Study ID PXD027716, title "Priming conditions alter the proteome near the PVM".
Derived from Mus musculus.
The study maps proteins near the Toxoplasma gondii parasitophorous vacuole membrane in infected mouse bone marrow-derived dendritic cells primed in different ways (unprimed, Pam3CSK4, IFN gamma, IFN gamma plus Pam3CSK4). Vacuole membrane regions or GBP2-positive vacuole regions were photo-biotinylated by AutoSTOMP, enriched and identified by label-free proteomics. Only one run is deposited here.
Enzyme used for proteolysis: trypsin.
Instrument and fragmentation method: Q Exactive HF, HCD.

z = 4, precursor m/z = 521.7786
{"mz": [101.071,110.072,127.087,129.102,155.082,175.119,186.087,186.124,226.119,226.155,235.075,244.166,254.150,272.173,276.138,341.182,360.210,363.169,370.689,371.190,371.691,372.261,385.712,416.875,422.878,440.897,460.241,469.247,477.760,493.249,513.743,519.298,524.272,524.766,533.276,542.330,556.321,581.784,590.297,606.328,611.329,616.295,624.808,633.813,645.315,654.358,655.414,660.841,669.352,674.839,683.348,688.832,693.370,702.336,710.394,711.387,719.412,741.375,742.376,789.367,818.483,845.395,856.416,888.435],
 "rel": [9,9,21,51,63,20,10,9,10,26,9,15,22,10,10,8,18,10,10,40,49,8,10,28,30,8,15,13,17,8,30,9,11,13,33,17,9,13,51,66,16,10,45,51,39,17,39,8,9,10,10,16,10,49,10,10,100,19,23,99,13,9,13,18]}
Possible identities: {"DRKPNPQTQNSVLSM[Oxidation]KPK": "very strong"}
Modified residues: oxidation on M15 | Elemental formula: C87H150N28O29S | Monoisotopic mass: 2083.0844 Da | Cleavages seen: 10 of 17 | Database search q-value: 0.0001 | From protein: Protein THEMIS2 (Themis2, Q91YX0) | Residues: 617-634 | Residues whose order the peaks leave open: D1-N5, P6-T8, P17-K18
Interpreted peaks: 244.166 is y2+, 372.261 is y3+, 519.298 is y4+, 606.328 is y5+, 719.412 is y6+, 360.210 is y6++, 818.483 is y7+, 611.329 is b5+, 469.247 is b8++, 533.276 is b9++, 590.297 is b10++, 633.813 is b11++, 422.878 is b11+++, 683.348 is b12++, 129.102 is y1-H2O+, 226.155 is y2-H2O+, 542.330 is y5-CH4SO+, 655.414 is y6-CH4SO+, 460.241 is b8-H2O++, 524.272 is b9-H2O++, 524.766 is b9-NH3++, 581.784 is b10-NH3++, 624.808 is b11-H2O++, 674.839 is b12-NH3++, 363.169 is int SM[Oxidation]K, 101.071 is imm. Q
Another precursor seems to contribute: GPVSGPC[Carbamidomethyl]AAAR [z=2] - 155.082 is b2+, 175.119 is y1+, 254.150 is b3+, 341.182 is b4+, 645.315 is y6+, 702.336 is y7+, 789.367 is y8+, 888.435 is y9+